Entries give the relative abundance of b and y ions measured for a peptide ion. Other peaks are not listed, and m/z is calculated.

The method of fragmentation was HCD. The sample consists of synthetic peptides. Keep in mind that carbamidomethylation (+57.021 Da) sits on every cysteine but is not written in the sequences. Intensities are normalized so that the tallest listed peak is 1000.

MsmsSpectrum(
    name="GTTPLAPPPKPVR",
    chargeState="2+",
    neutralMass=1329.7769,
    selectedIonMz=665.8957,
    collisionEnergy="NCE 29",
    peakList=[(159.076, 8, "b(2)"), (175.119, 35, "y(1)"), (347.224, 30, "y(6)++"), (357.177, 9, "b(4)"), (371.240, 37, "y(3)"), (395.750, 312, "y(7)++"), (431.269, 72, "y(8)++"), (470.261, 25, "b(5)"), (536.337, 394, "y(10)++"), (541.298, 59, "b(6)"), (586.861, 55, "y(11)++"), (596.388, 29, "y(5)"), (693.441, 111, "y(6)"), (790.493, 1000, "y(7)"), (861.531, 186, "y(8)"), (974.615, 51, "y(9)"), (1071.667, 126, "y(10)")]
)

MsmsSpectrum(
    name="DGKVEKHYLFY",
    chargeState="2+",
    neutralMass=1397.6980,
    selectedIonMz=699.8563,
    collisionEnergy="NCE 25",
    peakList=[(182.081, 62, "y(1)"), (301.151, 41, "b(3)"), (329.150, 271, "y(2)"), (397.711, 11, "b(7)++"), (400.219, 76, "b(4)"), (442.234, 34, "y(3)"), (479.243, 30, "b(8)++"), (529.262, 52, "b(5)"), (535.785, 377, "b(9)++"), (549.785, 8, "y(8)++"), (605.297, 21, "y(4)"), (609.319, 1000, "b(10)++"), (613.832, 30, "y(9)++"), (642.343, 185, "y(10)++"), (657.357, 45, "b(6)"), (742.356, 57, "y(5)"), (794.416, 30, "b(7)"), (870.451, 42, "y(6)"), (957.479, 77, "b(8)"), (999.493, 60, "y(7)"), (1070.563, 143, "b(9)"), (1098.562, 54, "y(8)"), (1217.631, 8, "b(10)")]
)

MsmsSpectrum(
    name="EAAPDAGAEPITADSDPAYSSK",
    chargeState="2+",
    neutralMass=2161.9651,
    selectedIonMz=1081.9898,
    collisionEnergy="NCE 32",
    peakList=[(147.113, 39, "y(1)"), (201.087, 104, "b(2)"), (234.145, 51, "y(2)"), (272.124, 54, "b(3)"), (321.177, 161, "y(3)"), (484.240, 74, "y(4)"), (555.241, 69, "b(6)"), (612.262, 138, "b(7)"), (652.330, 1000, "y(6)"), (676.322, 23, "y(13)++"), (683.299, 99, "b(8)"), (767.357, 66, "y(7)"), (812.342, 75, "b(9)"), (854.389, 141, "y(8)"), (946.431, 91, "y(19)++"), (969.416, 99, "y(9)"), (981.950, 20, "y(20)++"), (1022.479, 14, "b(11)"), (1040.453, 115, "y(10)"), (1141.501, 232, "y(11)"), (1254.585, 39, "y(12)"), (1351.638, 669, "y(13)"), (1480.680, 109, "y(14)"), (1551.717, 42, "y(15)"), (1608.739, 79, "y(16)"), (1679.776, 14, "y(17)")]
)

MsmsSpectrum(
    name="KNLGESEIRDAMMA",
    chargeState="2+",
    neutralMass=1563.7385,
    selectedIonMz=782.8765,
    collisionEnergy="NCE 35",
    peakList=[(221.095, 235, "y(2)"), (243.145, 270, "b(2)"), (356.229, 183, "b(3)"), (413.251, 43, "b(4)"), (571.794, 103, "b(10)++"), (607.312, 116, "b(11)++"), (672.832, 126, "b(12)++"), (694.301, 145, "y(6)"), (807.385, 450, "y(7)"), (936.428, 151, "y(8)"), (1023.460, 587, "y(9)"), (1152.502, 213, "y(10)"), (1209.524, 1000, "y(11)"), (1322.608, 527, "y(12)"), (1436.651, 377, "y(13)")]
)

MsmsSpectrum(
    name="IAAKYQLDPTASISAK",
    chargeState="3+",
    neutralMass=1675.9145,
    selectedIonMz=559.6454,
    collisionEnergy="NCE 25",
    peakList=[(147.113, 21, "y(1)"), (185.128, 340, "b(2)"), (218.150, 19, "y(2)"), (256.166, 26, "b(3)"), (305.182, 60, "y(3)"), (338.195, 43, "b(6)++"), (384.261, 27, "b(4)"), (387.721, 1000, "y(8)++"), (394.737, 39, "b(7)++"), (418.266, 23, "y(4)"), (445.235, 74, "y(9)++"), (452.250, 298, "b(8)++"), (500.777, 16, "b(9)++"), (505.298, 93, "y(5)"), (547.324, 30, "b(5)"), (551.301, 16, "b(10)++"), (576.335, 201, "y(6)"), (630.335, 9, "b(12)++"), (675.382, 158, "b(6)"), (677.383, 162, "y(7)"), (711.385, 49, "y(13)++"), (730.393, 4, "b(14)++"), (746.904, 485, "y(14)++"), (774.436, 858, "y(8)"), (782.422, 506, "y(15)++"), (788.466, 79, "b(7)"), (889.463, 139, "y(9)"), (903.493, 251, "b(8)"), (1002.547, 40, "y(10)"), (1130.605, 22, "y(11)"), (1293.668, 29, "y(12)")]
)

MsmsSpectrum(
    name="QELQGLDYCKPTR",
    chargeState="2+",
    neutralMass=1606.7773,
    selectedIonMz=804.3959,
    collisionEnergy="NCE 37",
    peakList=[(175.119, 228, "y(1)"), (258.108, 446, "b(2)"), (276.167, 54, "y(2)"), (371.193, 287, "b(3)"), (373.219, 636, "y(3)"), (501.314, 174, "y(4)"), (555.274, 87, "y(9)++"), (661.345, 241, "y(5)"), (824.408, 888, "y(6)"), (939.435, 610, "y(7)"), (1052.519, 212, "y(8)"), (1109.541, 1000, "y(9)"), (1237.599, 327, "y(10)"), (1350.683, 322, "y(11)")]
)

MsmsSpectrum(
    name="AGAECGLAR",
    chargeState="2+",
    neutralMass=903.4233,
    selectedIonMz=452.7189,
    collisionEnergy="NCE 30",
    peakList=[(129.066, 346, "b(2)"), (175.119, 308, "y(1)"), (200.103, 242, "b(3)"), (246.156, 209, "y(2)"), (288.650, 56, "y(5)++"), (329.146, 54, "b(4)"), (353.171, 101, "y(6)++"), (359.240, 33, "y(3)"), (388.690, 50, "y(7)++"), (416.262, 548, "y(4)"), (576.292, 1000, "y(5)"), (705.335, 654, "y(6)"), (776.372, 225, "y(7)"), (833.393, 209, "y(8)")]
)

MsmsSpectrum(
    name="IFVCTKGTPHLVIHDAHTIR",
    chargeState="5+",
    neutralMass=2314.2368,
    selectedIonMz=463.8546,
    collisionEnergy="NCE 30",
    peakList=[(175.119, 179, "y(1)"), (261.160, 284, "b(2)"), (263.658, 287, "y(4)++"), (299.177, 348, "y(5)++"), (356.690, 75, "y(6)++"), (389.251, 369, "y(3)"), (425.220, 586, "y(7)++"), (437.914, 79, "y(11)+++"), (470.265, 199, "y(12)+++"), (481.762, 298, "y(8)++"), (526.310, 224, "y(4)"), (531.296, 363, "y(9)++"), (565.653, 76, "y(15)+++"), (587.838, 287, "y(10)++"), (597.347, 297, "y(5)"), (599.336, 302, "y(16)+++"), (652.679, 1000, "y(17)+++"), (656.368, 162, "y(11)++"), (685.702, 128, "y(18)+++"), (704.894, 243, "y(12)++"), (712.374, 260, "y(6)"), (783.929, 272, "y(14)++"), (847.976, 75, "y(15)++"), (849.433, 322, "y(7)"), (962.517, 196, "y(8)"), (1061.585, 88, "y(9)")]
)

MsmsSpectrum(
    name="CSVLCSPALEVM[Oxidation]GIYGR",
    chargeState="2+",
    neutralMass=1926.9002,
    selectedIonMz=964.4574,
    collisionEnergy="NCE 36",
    peakList=[(175.119, 394, "y(1)"), (232.140, 70, "y(2)"), (248.070, 577, "b(2)"), (347.138, 1000, "b(3)"), (395.204, 284, "y(3)"), (460.222, 96, "b(4)"), (565.309, 183, "y(5)"), (712.345, 66, "y(6)"), (811.413, 167, "y(7)"), (940.456, 91, "y(8)"), (1053.540, 69, "y(9)"), (1221.630, 253, "y(11)"), (1308.662, 146, "y(12)")]
)

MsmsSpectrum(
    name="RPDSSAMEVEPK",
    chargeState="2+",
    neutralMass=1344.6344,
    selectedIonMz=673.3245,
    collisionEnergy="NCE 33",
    peakList=[(147.113, 124, "y(1)"), (244.166, 1000, "y(2)"), (254.161, 62, "b(2)"), (369.188, 145, "b(3)"), (373.169, 11, "b(7)++"), (373.208, 27, "y(3)"), (402.202, 5, "y(7)++"), (437.690, 72, "b(8)++"), (456.220, 9, "b(4)"), (472.277, 57, "y(4)"), (487.224, 23, "b(9)++"), (543.252, 9, "b(5)"), (601.319, 13, "y(5)"), (614.289, 48, "b(6)"), (745.330, 72, "b(7)"), (874.372, 305, "b(8)"), (973.441, 141, "b(9)"), (977.461, 28, "y(9)"), (1092.488, 10, "y(10)"), (1102.483, 568, "b(10)"), (1189.541, 14, "y(11)")]
)

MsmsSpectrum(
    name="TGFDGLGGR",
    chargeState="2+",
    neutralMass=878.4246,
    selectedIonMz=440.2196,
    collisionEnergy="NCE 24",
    peakList=[(159.076, 371, "b(2)"), (175.119, 18, "y(1)"), (232.140, 33, "y(2)"), (287.651, 4, "y(6)++"), (289.162, 379, "y(3)"), (306.145, 135, "b(3)"), (361.185, 184, "y(7)++"), (389.696, 23, "y(8)++"), (402.246, 109, "y(4)"), (421.172, 156, "b(4)"), (459.267, 699, "y(5)"), (478.193, 17, "b(5)"), (574.294, 1000, "y(6)"), (591.277, 26, "b(6)"), (721.363, 474, "y(7)"), (778.384, 305, "y(8)")]
)